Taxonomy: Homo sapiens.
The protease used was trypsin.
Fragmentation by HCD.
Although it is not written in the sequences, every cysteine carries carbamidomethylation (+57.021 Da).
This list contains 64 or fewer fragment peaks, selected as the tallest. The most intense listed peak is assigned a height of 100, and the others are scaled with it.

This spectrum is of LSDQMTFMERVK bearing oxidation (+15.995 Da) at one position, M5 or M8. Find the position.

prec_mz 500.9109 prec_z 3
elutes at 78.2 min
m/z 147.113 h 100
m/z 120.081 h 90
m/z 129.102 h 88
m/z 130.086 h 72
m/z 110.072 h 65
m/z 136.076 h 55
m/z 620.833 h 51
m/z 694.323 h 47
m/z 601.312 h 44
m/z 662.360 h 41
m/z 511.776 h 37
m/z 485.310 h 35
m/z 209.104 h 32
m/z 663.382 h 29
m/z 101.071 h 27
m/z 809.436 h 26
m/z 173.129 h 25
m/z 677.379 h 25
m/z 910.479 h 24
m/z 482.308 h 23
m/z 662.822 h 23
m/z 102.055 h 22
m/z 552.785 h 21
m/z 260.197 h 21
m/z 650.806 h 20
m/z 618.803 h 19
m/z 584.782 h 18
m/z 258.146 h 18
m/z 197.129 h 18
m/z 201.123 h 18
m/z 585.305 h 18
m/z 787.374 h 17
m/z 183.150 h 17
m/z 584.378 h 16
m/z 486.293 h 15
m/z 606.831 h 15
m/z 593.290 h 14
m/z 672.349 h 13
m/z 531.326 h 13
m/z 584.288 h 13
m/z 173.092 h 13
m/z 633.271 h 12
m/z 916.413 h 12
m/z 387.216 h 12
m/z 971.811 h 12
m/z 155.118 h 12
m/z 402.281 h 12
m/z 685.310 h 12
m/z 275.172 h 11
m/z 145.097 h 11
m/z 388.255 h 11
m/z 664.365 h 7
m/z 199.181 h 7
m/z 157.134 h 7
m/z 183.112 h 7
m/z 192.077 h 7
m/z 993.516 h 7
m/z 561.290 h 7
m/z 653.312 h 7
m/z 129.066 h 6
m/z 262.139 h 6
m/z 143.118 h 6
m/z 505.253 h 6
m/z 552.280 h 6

The fragment evidence, y5 at 662.360, y6 at 809.436 and y7 at 910.479, agrees with M5 but not with M8. The site is M5, and the peptide is written LSDQM(+15.99)TFMERVK.

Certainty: confident
Ions assigned:
147.113 y1
120.081 F immonium
129.102 y1-18
130.086 y1-17
694.323 y11(2+)
662.360 y5
101.071 Q immonium
809.436 y6
173.129 a2
910.479 y7
102.055 E immonium
650.806 y10(2+)
618.803 y10-64(2+)
584.782 y9-17(2+)
201.123 b2
593.290 y9(2+)
531.326 y4
584.288 y9-18(2+)
402.281 y3
685.310 y11-18(2+)
183.112 b2-18
993.516 y8-64
561.290 y9-64(2+)